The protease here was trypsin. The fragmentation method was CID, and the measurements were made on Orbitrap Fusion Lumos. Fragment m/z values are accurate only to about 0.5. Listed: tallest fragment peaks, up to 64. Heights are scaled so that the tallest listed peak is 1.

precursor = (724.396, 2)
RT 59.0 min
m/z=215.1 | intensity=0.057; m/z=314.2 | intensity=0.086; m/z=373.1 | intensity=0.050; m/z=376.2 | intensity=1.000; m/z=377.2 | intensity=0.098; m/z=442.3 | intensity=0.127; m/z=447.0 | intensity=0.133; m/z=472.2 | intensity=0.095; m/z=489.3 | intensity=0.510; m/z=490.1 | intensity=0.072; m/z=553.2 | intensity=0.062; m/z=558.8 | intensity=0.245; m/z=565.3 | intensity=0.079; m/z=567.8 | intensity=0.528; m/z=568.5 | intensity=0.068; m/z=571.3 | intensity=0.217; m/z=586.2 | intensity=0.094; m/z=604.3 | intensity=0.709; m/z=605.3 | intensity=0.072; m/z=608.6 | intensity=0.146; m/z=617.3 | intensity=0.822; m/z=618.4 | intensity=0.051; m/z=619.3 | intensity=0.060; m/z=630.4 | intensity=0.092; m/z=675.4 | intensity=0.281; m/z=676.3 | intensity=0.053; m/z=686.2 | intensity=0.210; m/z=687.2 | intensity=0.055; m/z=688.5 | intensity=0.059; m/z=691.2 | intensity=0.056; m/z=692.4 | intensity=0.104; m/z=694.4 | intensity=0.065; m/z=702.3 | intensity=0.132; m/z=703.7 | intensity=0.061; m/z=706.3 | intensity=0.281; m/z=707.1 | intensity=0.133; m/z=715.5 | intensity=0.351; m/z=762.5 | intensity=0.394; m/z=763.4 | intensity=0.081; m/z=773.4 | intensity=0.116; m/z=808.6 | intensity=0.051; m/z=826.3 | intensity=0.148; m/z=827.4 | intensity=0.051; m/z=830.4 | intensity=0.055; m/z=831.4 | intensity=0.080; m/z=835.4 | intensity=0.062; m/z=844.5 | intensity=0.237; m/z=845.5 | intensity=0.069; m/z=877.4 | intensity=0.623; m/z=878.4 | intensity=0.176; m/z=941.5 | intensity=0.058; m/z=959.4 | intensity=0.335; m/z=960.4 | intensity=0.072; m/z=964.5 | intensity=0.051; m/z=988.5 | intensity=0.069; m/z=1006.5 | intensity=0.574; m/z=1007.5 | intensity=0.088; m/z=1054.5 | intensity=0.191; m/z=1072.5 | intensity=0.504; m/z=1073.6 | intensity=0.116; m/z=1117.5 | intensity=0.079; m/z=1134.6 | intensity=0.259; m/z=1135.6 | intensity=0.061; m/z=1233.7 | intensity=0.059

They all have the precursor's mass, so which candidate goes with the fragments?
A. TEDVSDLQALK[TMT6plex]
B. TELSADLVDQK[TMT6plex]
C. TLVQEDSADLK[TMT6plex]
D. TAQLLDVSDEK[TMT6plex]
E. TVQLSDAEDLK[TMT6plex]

Candidate C, TLVQEDSADLK[TMT6plex]. How many b and y ions match? 5 for A, 6 for B, 20 for C, 3 for D and 9 for E.

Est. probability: 99%
Fragment annotation: 376.2 -> y1, 617.3 -> y9 2+, 604.3 -> y3, 877.4 -> y6, 1006.5 -> y7, 567.8 -> y8 2+, 489.3 -> y2, 1072.5 -> b10, 762.5 -> y5, 715.5 -> precursor-H2O 2+, 959.4 -> b9, 675.4 -> y4, 1134.6 -> y8, 558.8 -> y8-H2O 2+, 844.5 -> b8, 571.3 -> b5, 686.2 -> b6, 1054.5 -> b10-H2O, 878.4 -> y6 isotope, 826.3 -> b8-H2O, 442.3 -> b4, 1073.6 -> b10 isotope, 773.4 -> b7, 377.2 -> y1 isotope, 1007.5 -> y7 isotope, 314.2 -> b3, 763.4 -> y5 isotope, 1117.5 -> y8-NH3, 605.3 -> y3 isotope, 960.4 -> b9 isotope, 845.5 -> b8 isotope, 988.5 -> y7-H2O, 553.2 -> b5-H2O, 1135.6 -> y8 isotope, 1233.7 -> y9, 941.5 -> b9-H2O, 215.1 -> b2, 687.2 -> b6 isotope, 676.3 -> y4 isotope